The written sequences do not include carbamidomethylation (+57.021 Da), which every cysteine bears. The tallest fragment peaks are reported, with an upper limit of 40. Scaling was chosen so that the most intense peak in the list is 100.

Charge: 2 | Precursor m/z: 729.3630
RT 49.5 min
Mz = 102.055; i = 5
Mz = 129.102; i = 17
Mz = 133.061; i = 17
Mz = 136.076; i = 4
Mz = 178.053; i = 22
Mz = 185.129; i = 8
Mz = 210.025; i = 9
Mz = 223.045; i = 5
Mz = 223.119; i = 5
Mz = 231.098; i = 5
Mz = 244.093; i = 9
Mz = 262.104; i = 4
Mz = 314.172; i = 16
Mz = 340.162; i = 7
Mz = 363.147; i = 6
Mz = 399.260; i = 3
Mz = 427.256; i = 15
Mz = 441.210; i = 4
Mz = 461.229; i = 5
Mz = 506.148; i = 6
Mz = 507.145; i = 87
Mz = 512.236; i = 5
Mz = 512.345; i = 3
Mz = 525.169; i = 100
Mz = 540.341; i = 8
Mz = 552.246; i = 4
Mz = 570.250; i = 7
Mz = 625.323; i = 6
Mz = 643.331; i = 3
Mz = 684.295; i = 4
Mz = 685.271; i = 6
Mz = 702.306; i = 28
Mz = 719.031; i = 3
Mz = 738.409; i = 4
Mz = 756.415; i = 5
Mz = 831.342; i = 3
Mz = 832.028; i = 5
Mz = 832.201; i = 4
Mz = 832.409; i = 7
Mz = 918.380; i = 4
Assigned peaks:
mz,ion
102.055,imm. E
133.061,y1
185.129,b2
244.093,y2-H2O
262.104,y2
314.172,b3
340.162,internal PNQ
363.147,y3
399.260,a4
427.256,b4
441.210,internal PNQT
512.345,a5
540.341,b5
570.250,internal PNQTE
684.295,y6-H2O
702.306,y6
738.409,b7-H2O
756.415,b7
831.342,y7
918.380,y8
Candidates, best first: {"LAELLSEPNQTEN": "confident"}
Modified residues: none
Mass error: +4.7 ppm
Explained intensity: 34%
Source protein: Somatostatin (SST, P61278)
Residues: 53-65

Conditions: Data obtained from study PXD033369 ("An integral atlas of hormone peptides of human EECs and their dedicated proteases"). This sample is of Homo sapiens origin. Conditions of this sample: genotype: wild type. The peptides under study were measured in the absence of a protease digestion step. Acquisition instrument: Orbitrap Exploris 480.